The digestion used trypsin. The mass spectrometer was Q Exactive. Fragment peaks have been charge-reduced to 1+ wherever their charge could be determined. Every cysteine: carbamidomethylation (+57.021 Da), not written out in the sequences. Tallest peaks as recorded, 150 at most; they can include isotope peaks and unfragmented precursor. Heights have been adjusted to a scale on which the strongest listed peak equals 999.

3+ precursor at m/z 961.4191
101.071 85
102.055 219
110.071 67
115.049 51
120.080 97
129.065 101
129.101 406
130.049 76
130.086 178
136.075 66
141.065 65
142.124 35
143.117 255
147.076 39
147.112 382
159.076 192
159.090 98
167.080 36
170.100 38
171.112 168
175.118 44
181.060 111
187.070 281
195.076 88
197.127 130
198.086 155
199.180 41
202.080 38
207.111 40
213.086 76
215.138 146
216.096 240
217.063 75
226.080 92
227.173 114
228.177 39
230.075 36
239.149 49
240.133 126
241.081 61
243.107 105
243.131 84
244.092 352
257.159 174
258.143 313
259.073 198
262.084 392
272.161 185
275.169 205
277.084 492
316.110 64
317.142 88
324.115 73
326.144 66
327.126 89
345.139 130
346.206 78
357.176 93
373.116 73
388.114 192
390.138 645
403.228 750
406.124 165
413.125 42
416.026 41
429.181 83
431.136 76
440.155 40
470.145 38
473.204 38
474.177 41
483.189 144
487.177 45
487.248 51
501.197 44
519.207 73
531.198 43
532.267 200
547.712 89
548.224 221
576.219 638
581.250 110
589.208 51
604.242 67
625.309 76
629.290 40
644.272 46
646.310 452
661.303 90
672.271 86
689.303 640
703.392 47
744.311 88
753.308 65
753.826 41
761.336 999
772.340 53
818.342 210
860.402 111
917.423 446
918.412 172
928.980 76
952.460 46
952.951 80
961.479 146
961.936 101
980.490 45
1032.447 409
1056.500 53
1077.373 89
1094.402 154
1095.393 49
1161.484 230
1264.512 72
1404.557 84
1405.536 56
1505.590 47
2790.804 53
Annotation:
y1 147.112
y7 761.336
y8 860.402
y9 917.423
y10 1032.447
y11 1161.484
y11++ 581.250
y14 1404.557
y15++ 753.308
b2 262.084
b3 390.138
b4 576.219
b5 689.303
b6 818.342
b8 1094.402
b10 1264.512
y1-H2O 129.101
y1-NH3 130.086
y6-H2O 629.290
y7-NH3 744.311
b2-CH4SO 198.086
b3-CH4SO 326.144
b3-NH3 373.116
b5-NH3 672.271
b8-NH3 1077.373
a4 548.224
a5 661.303
internal-TGG 216.096
internal-GGE-H2O 226.080
internal-GGE 244.092
internal-GEE 316.110
internal-TGGE 345.139
internal-EM[Oxidation]E-H2O 388.114
internal-EM[Oxidation]E 406.124
internal-NQW 429.181
internal-GEED 431.136
internal-LEM[Oxidation]E 519.207
Q immonium 101.071
E immonium 102.055
W immonium 159.090
Candidates, best first:
1. M[Oxidation]NQWLEM[Oxidation]EIGITGGEEDGVNNEAADK, 99%
Modified residues: oxidation on M1 and oxidation on M7 | Formula: C118H184N32O48S2 | Calculated mass: 2881.2382 Da | Mass error: -1.0 ppm | Intensity explained: 52% | Order not shown by the fragments: M1-N2, M7-E8, I9-G10, G13-E15, N20-D25